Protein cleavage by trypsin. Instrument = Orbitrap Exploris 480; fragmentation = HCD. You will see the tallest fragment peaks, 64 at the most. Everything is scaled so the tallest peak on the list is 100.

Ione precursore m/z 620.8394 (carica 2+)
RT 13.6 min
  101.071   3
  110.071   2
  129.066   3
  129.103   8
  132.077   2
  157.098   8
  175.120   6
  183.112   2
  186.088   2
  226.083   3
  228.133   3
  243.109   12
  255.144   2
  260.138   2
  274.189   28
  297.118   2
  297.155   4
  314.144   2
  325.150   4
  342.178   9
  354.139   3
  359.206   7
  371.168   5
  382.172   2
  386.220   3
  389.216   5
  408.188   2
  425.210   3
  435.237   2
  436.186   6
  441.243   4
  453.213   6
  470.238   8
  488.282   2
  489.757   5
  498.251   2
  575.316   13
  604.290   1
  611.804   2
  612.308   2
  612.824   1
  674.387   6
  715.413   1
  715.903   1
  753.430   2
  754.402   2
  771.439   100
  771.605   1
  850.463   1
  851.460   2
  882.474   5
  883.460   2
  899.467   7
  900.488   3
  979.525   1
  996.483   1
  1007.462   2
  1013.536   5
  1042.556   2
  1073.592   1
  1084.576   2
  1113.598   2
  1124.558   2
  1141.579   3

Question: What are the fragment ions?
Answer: y(1) 175.120, y(2) 274.189, y(3) 389.216, y(4) 488.282, y(5) 575.316, y(6) 674.387, y(7) 771.439, y(7) 2+ 386.220, y(9) 1013.536, y(10) 1084.576, b(2) 157.098, b(3) 228.133, b(4) 342.178, b(5) 470.238, y(7)-H2O 753.430, y(7)-NH3 754.402, y(8)-NH3 882.474, y(8)-H2O 2+ 441.243, y(11)-NH3 1124.558, b(4)-NH3 325.150, b(5)-NH3 453.213, a(2) 129.103, int(GA) 129.066, int(AN) 186.088, int(NQ) 243.109, int(ANQ) 314.144, int(GANQ) 371.168, imm Q 101.071

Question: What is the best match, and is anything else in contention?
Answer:
1. VGANQPVSVDVR, probability 99%

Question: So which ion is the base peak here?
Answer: Assignment for m/z 771.439: y(7), i.e. the last 7 residues (PVSVDVR), charge 1+.

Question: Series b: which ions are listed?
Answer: b2, b3, b4 and b5.

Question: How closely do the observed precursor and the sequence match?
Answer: m/z calculated: 620.8359. Resulting error: +5.7 ppm.